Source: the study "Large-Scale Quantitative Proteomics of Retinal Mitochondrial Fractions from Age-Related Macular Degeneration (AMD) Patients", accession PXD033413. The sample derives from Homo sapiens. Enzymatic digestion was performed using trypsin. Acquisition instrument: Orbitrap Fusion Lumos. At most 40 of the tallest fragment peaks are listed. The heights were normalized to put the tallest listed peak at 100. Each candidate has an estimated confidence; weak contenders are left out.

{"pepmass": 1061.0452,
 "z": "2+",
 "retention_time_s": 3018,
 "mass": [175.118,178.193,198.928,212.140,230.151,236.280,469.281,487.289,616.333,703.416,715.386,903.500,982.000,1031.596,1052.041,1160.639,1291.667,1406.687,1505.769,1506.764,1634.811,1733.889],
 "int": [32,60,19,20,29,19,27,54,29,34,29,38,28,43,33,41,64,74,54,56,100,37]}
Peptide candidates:
- ASTKVEVDMEKAESLQVTR 99%
Modified residues: none
Precursor mass error: -1.2 ppm
Explained intensity: 89%
Bonds covered: 11 of 18
From protein: Vesicle-fusing ATPase (NSF, P46459)
Location: 459-477
Taxon: Homo sapiens
Measured neutral mass: 2120.076 Da
Ions assigned:
175.118  y1
212.140  int. TK-H2O
230.151  int. TK
469.281  b5-H2O
487.289  b5
616.333  b6
703.416  y6
715.386  b7
903.500  y8
982.000  y17(2+)
1031.596  y9
1052.041  precursor-H2O(2+)
1160.639  y10
1291.667  y11
1406.687  y12
1505.769  y13
1506.764  y13 iso1
1634.811  y14
1733.889  y15